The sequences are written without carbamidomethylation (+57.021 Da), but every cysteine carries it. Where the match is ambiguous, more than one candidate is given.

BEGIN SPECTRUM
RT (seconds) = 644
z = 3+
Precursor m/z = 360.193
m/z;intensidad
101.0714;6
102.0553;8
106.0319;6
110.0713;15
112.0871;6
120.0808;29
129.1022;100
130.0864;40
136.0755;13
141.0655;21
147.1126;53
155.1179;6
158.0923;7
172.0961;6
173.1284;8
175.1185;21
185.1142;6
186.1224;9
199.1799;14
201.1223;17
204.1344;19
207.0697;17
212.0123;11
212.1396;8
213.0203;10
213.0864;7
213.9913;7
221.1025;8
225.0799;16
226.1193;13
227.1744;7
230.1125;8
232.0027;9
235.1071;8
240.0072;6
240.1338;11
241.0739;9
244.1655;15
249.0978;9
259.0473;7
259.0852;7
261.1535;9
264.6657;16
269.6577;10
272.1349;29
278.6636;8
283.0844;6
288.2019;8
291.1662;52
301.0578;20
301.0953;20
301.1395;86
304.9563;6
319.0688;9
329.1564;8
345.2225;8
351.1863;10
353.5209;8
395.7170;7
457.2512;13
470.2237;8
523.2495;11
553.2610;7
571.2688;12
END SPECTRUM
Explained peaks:
112.0871 immonium R-NH3
120.0808 immonium F
129.1022 y(1)-H2O
130.0864 y(1)-NH3
147.1126 y(1)
261.1535 y(2)
269.6577 b(5)-H2O++
272.1349 b(2)
278.6636 b(5)++
329.1564 b(3)
457.2512 b(4)
523.2495 y(4)
Candidate: RDGKVDFNK (confidence 99%)
Cleavages seen: 6 of 8; From protein: Fibrinogen gamma chain (fgg, A0A1S3RF10); Residues: 217-225; Organism: Salmo salar; Measured neutral mass: 1077.557 Da

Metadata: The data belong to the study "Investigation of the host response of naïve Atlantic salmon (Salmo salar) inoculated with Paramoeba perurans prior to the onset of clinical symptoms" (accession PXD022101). The biological material was derived from Salmo salar. Experimental condition: material: blood serum. Digested with trypsin. The mass spectrometer used was Q Exactive, with HCD as the fragmentation method.